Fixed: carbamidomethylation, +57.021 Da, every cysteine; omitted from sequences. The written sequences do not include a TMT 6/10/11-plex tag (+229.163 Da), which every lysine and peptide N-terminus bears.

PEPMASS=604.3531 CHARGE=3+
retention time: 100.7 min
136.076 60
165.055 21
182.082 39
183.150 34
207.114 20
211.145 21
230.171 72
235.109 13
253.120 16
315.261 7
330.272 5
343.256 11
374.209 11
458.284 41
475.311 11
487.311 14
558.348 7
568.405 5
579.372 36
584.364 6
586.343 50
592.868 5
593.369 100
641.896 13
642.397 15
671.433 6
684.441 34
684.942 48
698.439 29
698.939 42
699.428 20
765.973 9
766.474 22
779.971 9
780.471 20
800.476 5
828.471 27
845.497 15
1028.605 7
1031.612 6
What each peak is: 182.082 = y1 +Y, 253.120 = y2 +A, 343.256 = b1 +I, 458.284 = b2 +D, 586.343 = b3 +Q, 699.428 = b4 +L, 828.471 = b5 +E, 593.369 = b6++ +K, 641.896 = b7++ +P, 698.439 = b8++ +I, 779.971 = b9++ +Y, 235.109 = y2-H2O, 584.364 = b6-H2O++, 315.261 = a1, 558.348 = a3, 671.433 = a4, 800.476 = a5, 183.150 = internal PI-CO, 211.145 = internal PI, 374.209 = internal PIY, 487.311 = internal EK, 568.405 = internal KPI, 136.076 = immonium Y, 230.171 = intact tag, 642.397 = b7++ iso1, 698.939 = b8++ iso1
Sequences that fit:
- IDQLEKPIYAY (0.99)
Formula: C80[13C]8H137N15[15N]2O23
Matched intensity: 72%
Backbone bonds with an ion: 10 of 10
Source protein: Putative cell wall binding repeat 2-containing protein (Dhaf_4483, B8FWI6)
Position in protein: 889-899
Organism: Desulfitobacterium hafniense
Measured neutral mass: 1810.037 Da
Termini: one end was not made by the enzyme
Residues whose order the peaks leave open: none

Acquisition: Taxonomy: Desulfitobacterium hafniense DCB-2. Cell pellets sonicated, SDS-solubilised, FASP digestion with Lys-C/trypsin, TMT10plex labelling, pooled, OFF-Gel fractionation into 12 fractions; nano RP C18 LC on Orbitrap Fusion Lumos, top-speed DDA with HCD. Sample details: strain: DCB-2; material: cells; extract: OFF-Gel peptide fraction; fraction: 02. Protein cleavage by trypsin. Mass spectrometer Orbitrap Fusion Lumos, fragmentation HCD.